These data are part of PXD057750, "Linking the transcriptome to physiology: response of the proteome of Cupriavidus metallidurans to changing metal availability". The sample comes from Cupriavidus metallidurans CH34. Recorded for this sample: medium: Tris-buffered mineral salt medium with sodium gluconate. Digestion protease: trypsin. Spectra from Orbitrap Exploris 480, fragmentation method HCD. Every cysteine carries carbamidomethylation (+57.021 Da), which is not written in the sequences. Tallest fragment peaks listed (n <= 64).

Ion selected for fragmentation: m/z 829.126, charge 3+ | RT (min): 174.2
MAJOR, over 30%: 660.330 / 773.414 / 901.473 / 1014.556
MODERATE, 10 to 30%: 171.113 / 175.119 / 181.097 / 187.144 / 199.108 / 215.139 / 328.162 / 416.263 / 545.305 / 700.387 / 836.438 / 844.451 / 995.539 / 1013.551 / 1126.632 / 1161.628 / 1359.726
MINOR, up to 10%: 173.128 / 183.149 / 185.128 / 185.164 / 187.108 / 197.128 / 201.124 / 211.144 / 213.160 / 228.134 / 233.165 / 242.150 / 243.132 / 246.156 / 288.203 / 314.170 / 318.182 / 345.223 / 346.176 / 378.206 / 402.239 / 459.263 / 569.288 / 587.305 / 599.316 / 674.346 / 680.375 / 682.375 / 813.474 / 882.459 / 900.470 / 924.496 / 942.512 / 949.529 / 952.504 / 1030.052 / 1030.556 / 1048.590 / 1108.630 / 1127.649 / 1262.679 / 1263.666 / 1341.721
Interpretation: LGSEVTLLEALPTFLGALDEAVAR - very high, 99%
Modifications: none
Molecular formula: C112H185N27O36
Intensity explained: 82%
Bond coverage: 19 of 23
From protein: Dihydrolipoyl dehydrogenase (lpdA2, Q1LFJ3)
Location: 328-351
Species: Cupriavidus metallidurans
Measured neutral mass: 2484.356 Da
Residues the ladder does not order: L1-G2, S3-T6
Annotation: 171.113 b2, 173.128 internal-VT-CO, 175.119 y1, 181.097 internal-PT-H2O, 183.149 internal-LP-CO, 185.128 internal-AL, 187.144 internal-TL-CO, 197.128 internal-TL-H2O, 199.108 internal-PT, 201.124 internal-VT, 211.144 internal-LP, 215.139 internal-TL, 242.150 internal-LGA, 243.132 internal-LE, 246.156 y2, 314.170 internal-LEA, 318.182 internal-FLG, 328.162 internal-PTF-H2O, 345.223 y3, 346.176 internal-PTF, 378.206 y7-H2O++, 416.263 y4, 459.263 internal-LPTF, 545.305 y5, 569.288 b6-H2O, 587.305 b6, 660.330 y6, 682.375 b7-H2O, 700.387 b7, 773.414 y7, 813.474 b8, 844.451 y8, 901.473 y9, 924.496 b9-H2O, 942.512 b9, 995.539 b10-H2O, 1013.551 b10, 1014.556 y10, 1108.630 b11-H2O, 1126.632 b11, 1161.628 y11, 1262.679 y12, 1341.721 y13-H2O, 1359.726 y13